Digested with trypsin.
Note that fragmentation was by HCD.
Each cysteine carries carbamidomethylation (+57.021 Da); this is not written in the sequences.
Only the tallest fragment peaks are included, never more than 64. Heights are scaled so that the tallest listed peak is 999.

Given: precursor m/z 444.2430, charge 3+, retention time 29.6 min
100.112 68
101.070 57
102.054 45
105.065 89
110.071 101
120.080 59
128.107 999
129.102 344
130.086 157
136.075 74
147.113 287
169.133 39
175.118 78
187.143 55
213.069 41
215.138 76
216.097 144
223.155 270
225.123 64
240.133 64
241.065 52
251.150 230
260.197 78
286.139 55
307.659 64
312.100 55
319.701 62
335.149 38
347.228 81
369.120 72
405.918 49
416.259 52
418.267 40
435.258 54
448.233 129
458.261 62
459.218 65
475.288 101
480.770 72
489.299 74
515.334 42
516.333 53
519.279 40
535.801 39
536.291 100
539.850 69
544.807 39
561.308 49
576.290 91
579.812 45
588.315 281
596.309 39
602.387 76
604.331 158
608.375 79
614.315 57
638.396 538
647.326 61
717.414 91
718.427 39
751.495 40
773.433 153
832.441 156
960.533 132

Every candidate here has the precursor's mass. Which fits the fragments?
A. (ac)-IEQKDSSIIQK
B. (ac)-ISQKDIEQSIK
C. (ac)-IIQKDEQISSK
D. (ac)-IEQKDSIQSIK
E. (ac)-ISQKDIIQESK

Candidate B. b and y ions that find a matching peak: 2 for A, 12 for B, 2 for C, 5 for D and 10 for E.

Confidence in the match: 0.99
Peak identities:
147.113: y1 +K
260.197: y2 +I
347.228: y3 +S
475.288: y4 +Q
604.331: y5 +E
717.414: y6 +I
832.441: y7 +D
960.533: y8 +K
480.770: y8(2+)
588.315: y10(2+) +SQ
614.315: b5
307.659: b5(2+)
129.102: y1-H2O
130.086: y1-NH3
458.261: y4-NH3
535.801: y9-H2O(2+)
536.291: y9-NH3(2+)
225.123: b2-H2O
596.309: b5-H2O
128.107: a1
215.138: a2
216.097: internal-SQ
459.218: internal-SQKD
101.070: imm(Q)
102.054: imm(E)